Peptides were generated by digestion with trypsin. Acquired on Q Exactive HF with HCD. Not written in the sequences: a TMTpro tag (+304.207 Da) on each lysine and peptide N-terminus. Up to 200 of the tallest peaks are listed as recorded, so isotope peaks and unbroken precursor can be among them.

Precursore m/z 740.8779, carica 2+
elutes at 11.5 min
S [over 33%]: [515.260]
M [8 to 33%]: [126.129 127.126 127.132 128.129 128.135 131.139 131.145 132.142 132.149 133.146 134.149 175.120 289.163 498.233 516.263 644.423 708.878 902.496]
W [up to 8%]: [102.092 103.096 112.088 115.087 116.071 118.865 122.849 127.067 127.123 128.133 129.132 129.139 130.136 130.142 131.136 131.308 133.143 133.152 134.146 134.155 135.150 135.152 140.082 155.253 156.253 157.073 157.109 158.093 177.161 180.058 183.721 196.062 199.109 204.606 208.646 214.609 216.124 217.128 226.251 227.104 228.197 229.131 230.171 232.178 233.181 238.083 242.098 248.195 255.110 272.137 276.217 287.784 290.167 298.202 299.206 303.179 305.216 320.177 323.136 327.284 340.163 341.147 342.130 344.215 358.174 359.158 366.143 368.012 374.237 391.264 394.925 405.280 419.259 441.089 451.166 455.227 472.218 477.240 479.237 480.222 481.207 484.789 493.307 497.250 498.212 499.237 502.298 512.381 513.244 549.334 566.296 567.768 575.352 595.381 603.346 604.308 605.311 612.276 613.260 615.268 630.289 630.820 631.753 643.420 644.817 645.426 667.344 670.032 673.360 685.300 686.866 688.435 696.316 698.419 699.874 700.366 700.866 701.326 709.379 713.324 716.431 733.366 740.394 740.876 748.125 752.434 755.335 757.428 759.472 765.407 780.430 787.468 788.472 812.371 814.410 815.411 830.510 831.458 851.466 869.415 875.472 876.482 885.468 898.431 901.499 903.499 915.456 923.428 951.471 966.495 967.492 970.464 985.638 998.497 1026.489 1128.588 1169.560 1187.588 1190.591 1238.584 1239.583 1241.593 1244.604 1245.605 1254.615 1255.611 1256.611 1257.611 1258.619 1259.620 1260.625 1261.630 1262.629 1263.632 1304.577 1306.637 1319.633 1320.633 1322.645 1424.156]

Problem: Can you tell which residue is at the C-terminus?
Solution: Arginine (R)

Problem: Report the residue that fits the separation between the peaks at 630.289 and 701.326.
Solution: For a gap of 71.037, the match is alanine (A), with residue mass 71.037.

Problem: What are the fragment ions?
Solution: y1 +R 175.120, y2 +N 289.163, y4 +PE 515.260, y5 +D 630.289, y6 +A 701.326, y7 +L 814.410, y8 +T 915.456, b1 +N 419.259, b2 +M[+15.9949] 566.296, b3 +T 667.344, b4 +L 780.430, b5 +A 851.466, b6 +D 966.495, b9 +PEN 1306.637, y1-18 157.109, y1-17 158.093, y2-17 272.137, y4-18 497.250, y4-17 498.233, y5-18 612.276, y5-17 613.260, y8-17 898.431, y9-64 998.497, b2-64 502.298, b3-64 603.346, b4-64 716.431, b5-64 787.468, b6-64 902.496, b8-64 1128.588, a1 391.264, a4 752.434, precursor-64(2+) 708.878, precursor(2+) 740.876, int(PE-28) 199.109, int(PE) 227.104, int(PEN-18) 323.136, int(PEN) 341.147, int(DPE) 342.130, imm R-17 112.088, intact tag 305.216, reporter 126.129, reporter 127.123, reporter 127.126, reporter 127.132, reporter 128.129, reporter 128.133, reporter 128.135, reporter 129.132, reporter 129.139, reporter 130.136, reporter 130.142, reporter 131.136, reporter 131.139, reporter 131.145, reporter 132.142, reporter 132.149, reporter 133.143, reporter 133.146, reporter 133.152, reporter 134.146, reporter 134.149, reporter 134.155, reporter 135.150, reporter 135.152, y2 iso1 290.167, y4-17 iso1 499.237, y4 iso1 516.263, precursor-64(2+) iso1 709.379, b5-64 iso1 788.472, y7 iso1 815.411, b6-64 iso1 903.499, b6 iso1 967.492

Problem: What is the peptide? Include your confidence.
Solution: NM[+15.9949]TLADPENR
How sure: secure, 99%

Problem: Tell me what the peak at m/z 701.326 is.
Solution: Ion: y6. m/z: 701.326. Corresponds to the last 6 residues (ADPENR), charge 1+.